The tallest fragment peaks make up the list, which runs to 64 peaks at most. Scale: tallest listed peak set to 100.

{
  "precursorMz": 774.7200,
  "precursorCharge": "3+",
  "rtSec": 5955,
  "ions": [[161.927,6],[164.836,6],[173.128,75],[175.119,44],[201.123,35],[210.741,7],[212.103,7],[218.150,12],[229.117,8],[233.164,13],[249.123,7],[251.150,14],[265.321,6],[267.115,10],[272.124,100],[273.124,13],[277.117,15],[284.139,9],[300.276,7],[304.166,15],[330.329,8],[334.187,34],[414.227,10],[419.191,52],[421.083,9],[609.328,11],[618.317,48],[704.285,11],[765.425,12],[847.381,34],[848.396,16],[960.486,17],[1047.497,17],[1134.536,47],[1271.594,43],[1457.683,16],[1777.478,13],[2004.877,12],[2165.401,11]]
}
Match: [+43.0058]-VEFLPVHWHSSLGGDATGVDR
Match probability: 90%
Molecular formula: C103H152N30O32; Theoretical neutral mass: 2321.1189 Da; Share of listed intensity explained: 72%; Bond coverage: 10 of 20; Protein's organism: Homo sapiens; Observed mass: 2321.138 Da; Order taken from the database: V1-E2, L4-H7, G13-D15, A16-D20
Annotation: internal SL-CO 173.128 | y1 175.119 | internal SL 201.123 | internal EF-CO 249.123 | b2 272.124 | y2-NH3 273.124 | internal EF 277.117 | internal PVH 334.187 | b3 419.191 | y6 618.317 | y9 847.381 | y10 960.486 | y11 1047.497 | y12 1134.536 | y13 1271.594 | y14 1457.683

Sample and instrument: Organism of origin: Homo sapiens. Conditions of this sample: material: cultured cells; fraction: HILIC fraction 10. Digestion protease: trypsin. The experiment used HCD for fragmentation.